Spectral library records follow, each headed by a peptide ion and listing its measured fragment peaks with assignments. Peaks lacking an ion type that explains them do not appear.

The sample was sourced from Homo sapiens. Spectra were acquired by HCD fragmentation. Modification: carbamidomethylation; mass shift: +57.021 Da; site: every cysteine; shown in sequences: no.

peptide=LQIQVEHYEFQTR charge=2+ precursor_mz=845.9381
242.151:1.00 [b2], 1109.511:0.61 [y8]
980.465:0.48 [y7], 843.403:0.38 [y6]
1208.573:0.37 [y9], 725.863:0.32 [y11^2+ isotope]
725.361:0.32 [y11^2+], 1336.634:0.25 [y10]
1449.709:0.21 [y11], 660.312:0.20 [y10-NH3^2+]
680.340:0.20 [y5], 551.297:0.20 [y4]
225.124:0.19 [b2-NH3], 175.120:0.18 [y1]
355.236:0.15 [b3], 780.880:0.12 [y12-NH3^2+]
837.425:0.11 [parent-NH3^2+], 659.814:0.10 [y10-H2O^2+]
136.076:0.10 [Y immonium], 341.219:0.08 [internal IQV]
1319.619:0.05 [y10-NH3], 110.072:0.04 [H immonium]
490.735:0.04 [y7^2+], 214.156:0.04 [a2]
404.226:0.04 [y3], 483.297:0.04 [b4]
668.821:0.03 [y10^2+]
Certainty: confident